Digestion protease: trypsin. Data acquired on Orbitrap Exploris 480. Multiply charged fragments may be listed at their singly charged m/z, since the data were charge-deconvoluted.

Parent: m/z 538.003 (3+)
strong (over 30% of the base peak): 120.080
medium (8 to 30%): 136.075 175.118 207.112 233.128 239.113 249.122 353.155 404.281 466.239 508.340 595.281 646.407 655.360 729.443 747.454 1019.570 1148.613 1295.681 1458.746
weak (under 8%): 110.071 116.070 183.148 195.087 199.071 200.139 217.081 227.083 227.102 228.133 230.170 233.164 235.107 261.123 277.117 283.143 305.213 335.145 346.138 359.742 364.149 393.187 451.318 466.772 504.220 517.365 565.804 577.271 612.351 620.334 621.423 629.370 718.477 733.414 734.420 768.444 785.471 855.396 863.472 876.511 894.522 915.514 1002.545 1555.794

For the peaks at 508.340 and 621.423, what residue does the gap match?
The two peaks differ by 113.083; this matches leucine or isoleucine (L/I), residue mass 113.084.

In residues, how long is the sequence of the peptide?
Residues: 9.

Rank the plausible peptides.
1. [TMTpro]-VLETFPIGK[TMTpro], confident, 99%

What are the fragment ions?
| m/z | ion |
|---|---|
| 120.080 | imm. F |
| 305.213 | whole tag |
| 359.742 | y(4) 2+ |
| 404.281 | b(1) |
| 451.318 | y(1) |
| 508.340 | y(2) |
| 517.365 | b(2) |
| 621.423 | y(3) |
| 646.407 | b(3) |
| 718.477 | y(4) |
| 729.443 | b(4)-H2O |
| 747.454 | b(4) |
| 876.511 | b(5)-H2O |
| 894.522 | b(5) |